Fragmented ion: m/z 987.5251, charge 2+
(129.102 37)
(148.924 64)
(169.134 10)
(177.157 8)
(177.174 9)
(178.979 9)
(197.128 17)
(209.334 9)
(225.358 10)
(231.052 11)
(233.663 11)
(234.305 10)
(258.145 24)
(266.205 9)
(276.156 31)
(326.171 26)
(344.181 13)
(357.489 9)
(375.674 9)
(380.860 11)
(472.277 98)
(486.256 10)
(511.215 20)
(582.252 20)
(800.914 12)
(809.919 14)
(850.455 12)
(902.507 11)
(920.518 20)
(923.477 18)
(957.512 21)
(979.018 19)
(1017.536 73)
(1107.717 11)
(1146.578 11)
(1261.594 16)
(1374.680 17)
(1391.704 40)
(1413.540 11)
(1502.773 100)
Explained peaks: [(276.16, "y2 +EK"), (472.28, "y4 +PV"), (957.51, "y8"), (902.51, "b7"), (1017.54, "b8 +D"), (1374.68, "b11 +NWG"), (1502.77, "b12 +K"), (129.10, "y1-H2O"), (258.15, "y2-H2O"), (800.91, "y13-NH3++"), (979.02, "parent-NH3++"), (169.13, "internal PV-CO"), (197.13, "internal PV"), (326.17, "internal PVE"), (486.26, "internal KDLE")]
Ranking:
* LKDLEFRDNWGKPVEK (prob. 0.75)
* KLDLEFRDNWGKPVEK (prob. 0.15)
These differ by one swap of neighbours.
Neutral mass: 1973.036 Da

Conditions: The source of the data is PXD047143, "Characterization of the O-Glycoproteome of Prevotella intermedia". Species: Prevotella intermedia ATCC 25611 = DSM 20706. Sample details: strain: ATCC 25611. Digest: trypsin. MS used: Orbitrap Fusion Lumos.